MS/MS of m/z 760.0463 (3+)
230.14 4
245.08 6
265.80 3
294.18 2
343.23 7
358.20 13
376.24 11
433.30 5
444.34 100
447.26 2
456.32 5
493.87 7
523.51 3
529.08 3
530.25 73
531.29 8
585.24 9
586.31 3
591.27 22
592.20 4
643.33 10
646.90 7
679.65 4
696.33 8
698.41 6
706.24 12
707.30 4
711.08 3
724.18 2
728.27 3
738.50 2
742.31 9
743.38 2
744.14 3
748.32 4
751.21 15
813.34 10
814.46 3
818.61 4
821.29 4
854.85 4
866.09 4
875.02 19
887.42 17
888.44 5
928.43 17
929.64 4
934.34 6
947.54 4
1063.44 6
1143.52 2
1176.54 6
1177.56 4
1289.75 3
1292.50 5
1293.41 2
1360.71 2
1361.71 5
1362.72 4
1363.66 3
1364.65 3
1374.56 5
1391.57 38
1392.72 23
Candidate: SSPLGQNDNSEYVPM[Oxidation]LPGK[TMT6plex], 90%
PTMs: oxidation on M15 and a TMT 6/10/11-plex tag on K19
Calculated monoisotopic mass: 2277.1150 Da
Precursor error: +0.9 ppm
Share of listed intensity explained: 58%
Bonds covered: 8 of 18
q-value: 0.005
Protein: Insulin receptor substrate 4 (IRS4, O14654)
Protein's organism: Homo sapiens
Measured neutral mass: 2277.117 Da
Fragment ions: 358.20 y1-H2O | 376.24 y1 | 433.30 y2 | 444.34 y6^2 | 530.25 y3 | 531.29 y3 M+1 | 643.33 y4 | 696.33 b13^2 | 854.85 y13^2 | 875.02 b16^2 | 887.42 y6 | 888.44 y6 M+1 | 947.54 y15^2 | 1292.50 b12 | 1293.41 b12 M+1 | 1391.57 b13 | 1392.72 b13 M+1

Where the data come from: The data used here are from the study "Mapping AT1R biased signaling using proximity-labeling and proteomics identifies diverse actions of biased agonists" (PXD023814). Sample: Homo sapiens. Sample details: material: cells (streptavidin-enriched proximity-labeled proteins); genotype: doxycycline-inducible AT1R-APEX overexpression; extract: biotin-streptavidin enrichment; method: TMT multiplexed labeling, Orbitrap. For digestion, trypsin was used. The peptide ions were fragmented by CID. MS2 resolution: low (0.5 m/z tolerance).